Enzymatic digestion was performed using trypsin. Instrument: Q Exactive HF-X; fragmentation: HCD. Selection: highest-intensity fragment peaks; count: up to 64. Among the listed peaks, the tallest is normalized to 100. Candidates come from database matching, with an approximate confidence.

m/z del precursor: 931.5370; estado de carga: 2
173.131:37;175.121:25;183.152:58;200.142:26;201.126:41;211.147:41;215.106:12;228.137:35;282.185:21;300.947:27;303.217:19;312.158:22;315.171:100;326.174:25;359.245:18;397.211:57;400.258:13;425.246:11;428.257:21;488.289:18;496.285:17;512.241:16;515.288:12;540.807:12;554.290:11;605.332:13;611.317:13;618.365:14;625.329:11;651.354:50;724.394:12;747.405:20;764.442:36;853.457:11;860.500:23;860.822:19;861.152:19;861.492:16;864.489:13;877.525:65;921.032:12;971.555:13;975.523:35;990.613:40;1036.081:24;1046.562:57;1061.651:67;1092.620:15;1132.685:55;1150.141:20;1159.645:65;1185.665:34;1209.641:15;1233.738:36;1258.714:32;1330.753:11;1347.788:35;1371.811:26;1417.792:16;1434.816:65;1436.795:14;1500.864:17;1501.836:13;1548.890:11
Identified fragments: 175.121 y1 +R | 359.245 y3 +AL | 488.289 y4 +E | 651.354 y5 +Y | 764.442 y6 +I | 877.525 y7 +L | 990.613 y8 +I | 1061.651 y9 +A | 1132.685 y10 +A | 1233.738 y11 +T | 1347.788 y12 +N | 1434.816 y13 +S | 201.126 b2 +SL | 315.171 b3 +N | 428.257 b4 +L | 515.288 b5 +S | 860.500 y7-NH3 | 1330.753 y12-NH3 | 1417.792 y13-NH3 | 611.317 b6-H2O | 173.131 a2 | 400.258 a4 | 200.142 int. LN-CO | 228.137 int. LN
Proposed peptides:
1. SLNLSNTAAILIYEALR	secure
Chemical formula: C83H140N22O26
Monoisotopic mass: 1861.0309 Da
Explained intensity: 49%
Bonds covered: 14 of 16
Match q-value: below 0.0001
Species: Carnobacterium divergens
Order not shown by the fragments: S1-L2, A15-L16